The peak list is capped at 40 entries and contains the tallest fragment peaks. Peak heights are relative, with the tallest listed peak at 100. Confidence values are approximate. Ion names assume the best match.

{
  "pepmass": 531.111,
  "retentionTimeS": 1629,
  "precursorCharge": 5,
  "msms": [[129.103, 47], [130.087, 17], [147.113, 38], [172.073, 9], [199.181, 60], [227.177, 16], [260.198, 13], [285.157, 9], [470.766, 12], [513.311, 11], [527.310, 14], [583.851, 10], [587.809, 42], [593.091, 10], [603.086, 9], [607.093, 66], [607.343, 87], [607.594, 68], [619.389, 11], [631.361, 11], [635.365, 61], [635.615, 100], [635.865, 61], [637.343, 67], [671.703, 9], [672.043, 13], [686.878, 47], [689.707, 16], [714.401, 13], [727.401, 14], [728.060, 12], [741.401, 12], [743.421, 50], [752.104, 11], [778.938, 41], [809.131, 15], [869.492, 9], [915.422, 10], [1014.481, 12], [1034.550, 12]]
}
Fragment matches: 129.103 -> y1-H2O, 130.087 -> y1-NH3, 147.113 -> y1, 172.073 -> int(GN), 199.181 -> a2, 227.177 -> b2, 260.198 -> y2, 285.157 -> int(LGN), 583.851 -> b11^2, 587.809 -> y10^2, 637.343 -> y11^2, 671.703 -> y18^3, 672.043 -> y18^3 13C, 686.878 -> y12^2, 714.401 -> y19^3, 743.421 -> y13^2, 752.104 -> y20^3, 778.938 -> y14^2, 869.492 -> y7-H2O
Top hit: ILGNLKVNDKALVVTADREENVIK
Confidence: 0.90
Chemical formula: C116H203N33O37
Share of listed intensity explained: 46%
From protein: Large ribosomal subunit protein uL4 (rplD, A0A1M6G7V7)
Neutral mass: 2650.519 Da
Order not shown by the fragments: G3-N4, V7-K10, T15-V22

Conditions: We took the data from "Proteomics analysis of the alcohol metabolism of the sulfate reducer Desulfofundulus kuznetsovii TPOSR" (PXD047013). Material from Desulfofundulus sp. TPOSR was analysed. Conditions of this sample: strain: TPOSR (DSM 110707); genome: GCF_011393055.1; material: cells; treatment: lactate (20 mM) as electron donor; time: mid-exponential phase. The peptides result from digestion with trypsin. The spectra come from Orbitrap Exploris 480, and fragmentation was by HCD.